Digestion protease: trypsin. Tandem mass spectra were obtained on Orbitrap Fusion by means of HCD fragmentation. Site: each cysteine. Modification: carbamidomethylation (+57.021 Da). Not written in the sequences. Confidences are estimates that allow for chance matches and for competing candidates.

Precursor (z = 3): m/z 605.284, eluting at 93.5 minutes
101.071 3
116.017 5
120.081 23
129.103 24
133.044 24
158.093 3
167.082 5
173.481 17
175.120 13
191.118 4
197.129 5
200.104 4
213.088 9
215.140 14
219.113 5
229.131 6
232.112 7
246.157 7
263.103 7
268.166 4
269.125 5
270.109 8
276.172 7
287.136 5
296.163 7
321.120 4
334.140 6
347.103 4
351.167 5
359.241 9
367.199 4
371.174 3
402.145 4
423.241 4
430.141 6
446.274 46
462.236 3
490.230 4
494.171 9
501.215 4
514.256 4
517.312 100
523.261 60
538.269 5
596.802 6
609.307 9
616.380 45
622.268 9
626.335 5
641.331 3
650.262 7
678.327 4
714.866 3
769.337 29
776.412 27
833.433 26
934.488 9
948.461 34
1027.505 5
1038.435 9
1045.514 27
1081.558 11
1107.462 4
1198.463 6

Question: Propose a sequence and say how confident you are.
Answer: FKFDACPN(+0.98)GCVASIAR
Certainty: 98%
Next best: none found

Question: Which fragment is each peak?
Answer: y1 at 175.120, y2 at 246.157, y3 at 359.241, y4 at 446.274, y5 at 517.312, y6 at 616.380, y7 at 776.412, y8 at 833.433, y9 at 948.461, y10 at 1045.514, y10++ at 523.261, b2 at 276.172, b3 at 423.241, b4 at 538.269, b5 at 609.307, b6 at 769.337, b9 at 1038.435, b10 at 1198.463, y1-NH3 at 158.093, y2-NH3 at 229.131, y10-H2O at 1027.505, y10-H2O++ at 514.256, internal PN(+0.98) at 213.088, internal FD at 263.103, internal PN(+0.98)G at 270.109, internal FDA at 334.140, internal DAC at 347.103, internal CPN(+0.98)G at 430.141, internal KFDA at 462.236, internal FDAC at 494.171, imm(F) at 120.081, imm(C(cam)) at 133.044

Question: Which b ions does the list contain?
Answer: b2, b3, b4, b5, b6, b9 and b10.